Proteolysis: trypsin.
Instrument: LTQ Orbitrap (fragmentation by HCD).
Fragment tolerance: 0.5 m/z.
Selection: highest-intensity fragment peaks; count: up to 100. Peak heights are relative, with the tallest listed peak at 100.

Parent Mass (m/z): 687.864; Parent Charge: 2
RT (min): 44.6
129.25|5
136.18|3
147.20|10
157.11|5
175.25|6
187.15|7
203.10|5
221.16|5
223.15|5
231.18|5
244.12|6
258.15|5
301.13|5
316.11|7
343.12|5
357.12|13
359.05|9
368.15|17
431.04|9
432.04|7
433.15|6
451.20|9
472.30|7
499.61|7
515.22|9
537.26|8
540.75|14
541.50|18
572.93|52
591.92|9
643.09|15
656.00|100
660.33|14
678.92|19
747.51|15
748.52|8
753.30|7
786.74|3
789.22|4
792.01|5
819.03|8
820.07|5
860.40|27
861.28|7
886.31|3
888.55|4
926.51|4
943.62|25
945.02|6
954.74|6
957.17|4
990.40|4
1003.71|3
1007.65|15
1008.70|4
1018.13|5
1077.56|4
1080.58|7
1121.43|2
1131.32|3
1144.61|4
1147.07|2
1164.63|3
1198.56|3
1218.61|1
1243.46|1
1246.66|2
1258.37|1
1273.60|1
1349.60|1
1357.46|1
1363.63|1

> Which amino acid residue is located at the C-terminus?
Lysine, written K.

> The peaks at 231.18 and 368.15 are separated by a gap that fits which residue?
The peaks are 136.97 apart, matching histidine (H) with residue mass 137.06.

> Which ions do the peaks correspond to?
y1+ = 147.20, y3+ = 357.12, y5+ = 660.33, y6+ = 747.51, y7+ = 860.40, y7++ = 431.04, y8+ = 1007.65, y9+ = 1144.61, y9++ = 572.93, b2+ = 231.18, b3+ = 368.15, b4+ = 515.22, y1-H2O+ = 129.25, a2+ = 203.10, prec-H2O++ = 678.92, y6+ isotope = 748.52, y7+ isotope = 861.28, y8+ isotope = 1008.70

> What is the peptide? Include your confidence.
1. TEHM(+15.99)LSFRPIK, confident

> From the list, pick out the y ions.
y1, y3, y5, y6, y7, y8 and y9.

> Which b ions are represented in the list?
b2, b3 and b4.